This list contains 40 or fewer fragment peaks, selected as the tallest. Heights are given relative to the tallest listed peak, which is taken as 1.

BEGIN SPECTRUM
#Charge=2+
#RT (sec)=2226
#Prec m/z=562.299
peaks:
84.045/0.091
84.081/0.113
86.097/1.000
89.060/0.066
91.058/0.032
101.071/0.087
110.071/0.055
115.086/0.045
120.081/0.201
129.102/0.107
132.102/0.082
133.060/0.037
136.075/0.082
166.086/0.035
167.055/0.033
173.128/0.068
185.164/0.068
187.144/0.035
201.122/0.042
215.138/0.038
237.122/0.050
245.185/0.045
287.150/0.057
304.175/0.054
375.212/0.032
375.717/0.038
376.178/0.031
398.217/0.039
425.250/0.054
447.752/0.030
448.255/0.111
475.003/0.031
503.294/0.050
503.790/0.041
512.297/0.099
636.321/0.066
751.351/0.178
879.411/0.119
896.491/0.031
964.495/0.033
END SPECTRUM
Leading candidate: FRFGQDQLL
Posterior probability: 99%
Mods: none; Molecular formula: C52H78N14O14; Calculated mass: 1122.5822 Da; Cleavages seen: 5 of 8; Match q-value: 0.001; From protein: WD repeat and SOCS box-containing protein 1 (WSB1, Q9Y6I7); Protein positions: 134-142; Species: Homo sapiens; Measured neutral mass: 1122.583 Da; Residues the ladder does not order: F1-R2, F3-Q5
Peak annotations:
Q-NH3 immonium 84.045
L/I immonium 86.097
Q immonium 101.071
F immonium 120.081
y1 132.102
y2 245.185
b2-NH3 287.150
b2 304.175
b6++ 376.178
b5 636.321
b6 751.351
b7 879.411

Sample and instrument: The analysed material came from Homo sapiens. Recorded for this sample: material: kidney tumour tissue; clinical group: renal cell carcinoma; extract: HLA class I immunopeptides (W6/32 immunoprecipitation); fraction: 6. Digestion enzyme: none used. Instrument: Q Exactive HF.